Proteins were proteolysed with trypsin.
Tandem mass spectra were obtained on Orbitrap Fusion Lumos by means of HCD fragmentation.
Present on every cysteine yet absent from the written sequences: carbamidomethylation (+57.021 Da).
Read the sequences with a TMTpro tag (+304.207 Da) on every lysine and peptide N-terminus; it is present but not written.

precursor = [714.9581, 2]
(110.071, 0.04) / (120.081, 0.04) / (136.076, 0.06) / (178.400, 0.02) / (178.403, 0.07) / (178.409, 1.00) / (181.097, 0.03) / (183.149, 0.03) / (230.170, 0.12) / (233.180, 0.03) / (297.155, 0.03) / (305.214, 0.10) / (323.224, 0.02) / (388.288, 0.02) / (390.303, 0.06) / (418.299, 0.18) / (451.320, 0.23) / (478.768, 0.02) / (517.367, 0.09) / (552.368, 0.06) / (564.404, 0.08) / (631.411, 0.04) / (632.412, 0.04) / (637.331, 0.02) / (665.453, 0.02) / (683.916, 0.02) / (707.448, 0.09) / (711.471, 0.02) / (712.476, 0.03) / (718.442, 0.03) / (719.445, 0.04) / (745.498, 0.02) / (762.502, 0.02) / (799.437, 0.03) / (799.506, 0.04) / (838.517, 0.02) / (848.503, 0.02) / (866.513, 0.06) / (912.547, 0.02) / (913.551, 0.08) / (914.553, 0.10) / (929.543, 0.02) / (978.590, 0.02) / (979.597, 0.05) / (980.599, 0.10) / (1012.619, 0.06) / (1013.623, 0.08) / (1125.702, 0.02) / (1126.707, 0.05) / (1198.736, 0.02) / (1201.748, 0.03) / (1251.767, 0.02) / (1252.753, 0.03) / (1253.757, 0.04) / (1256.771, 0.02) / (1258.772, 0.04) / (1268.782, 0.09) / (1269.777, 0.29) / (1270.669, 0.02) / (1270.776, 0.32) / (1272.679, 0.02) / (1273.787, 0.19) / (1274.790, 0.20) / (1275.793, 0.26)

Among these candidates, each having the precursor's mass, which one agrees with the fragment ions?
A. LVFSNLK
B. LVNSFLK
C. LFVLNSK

B, namely LVNSFLK.

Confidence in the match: 0.99
Matched peaks: 451.320 = y1 | 418.299 = b1 | 305.214 = tag ion | 517.367 = b2 | 564.404 = y2 | 390.303 = a1 | 120.081 = immonium F | 631.411 = b3 | 718.442 = b4 | 912.547 = y5 | 978.590 = b6 | 711.471 = y3